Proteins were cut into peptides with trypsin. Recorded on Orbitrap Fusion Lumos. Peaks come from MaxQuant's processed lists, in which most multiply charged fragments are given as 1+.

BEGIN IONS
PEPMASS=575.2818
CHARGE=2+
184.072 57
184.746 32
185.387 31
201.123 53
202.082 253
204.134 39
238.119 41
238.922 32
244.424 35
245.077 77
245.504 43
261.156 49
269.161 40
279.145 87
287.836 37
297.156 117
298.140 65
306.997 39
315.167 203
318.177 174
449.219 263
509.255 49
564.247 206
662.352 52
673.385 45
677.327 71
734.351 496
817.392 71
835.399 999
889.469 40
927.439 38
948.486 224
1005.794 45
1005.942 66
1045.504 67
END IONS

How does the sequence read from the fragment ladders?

The precursor appears at m/z 575.2818 with charge 2+; its neutral mass is 1148.549 Da.

y ions, from the C-terminus, starting at water plus a proton (19.018):
y2 204.134: +185.116 = perhaps G + K (order unknown)
y3 261.156: +57.022 = G
y4 318.177: +57.021 = G
y5 449.219: +131.042 = M
y6 564.247: +115.028 = D
y7 677.327: +113.080 = L/I
y8 734.351: +57.024 = G
y9 835.399: +101.048 = T
y10 948.486: +113.087 = L/I
How far from the last y ion to MH+? 201.07 = perhaps N + S (order unknown)

Start at 1.007 (a proton) and follow the b series from the N-terminus:
b2 202.082: +201.075 = perhaps N + S (order unknown)
b3 315.167: +113.085 = L/I

Partial sequence: [gap 201.075]LTGLDMGG[gap 185.116]. L stands for leucine or isoleucine, which have the same mass.

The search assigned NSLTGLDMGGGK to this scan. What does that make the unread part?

Gap 201.075 -> NS (201.075)
Gap 185.116 -> GK (185.116)
The whole peptide comes to 1148.550 Da, against 1148.549 measured.

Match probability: 99%
Peak assignments:
204.134 y2
261.156 y3
318.177 y4
449.219 y5
564.247 y6
677.327 y7
734.351 y8
835.399 y9
948.486 y10
202.082 b2
315.167 b3
817.392 y9-H2O
509.255 y11-H2O 2+
184.072 b2-H2O
297.156 b3-H2O
298.140 b3-NH3
201.123 int. SL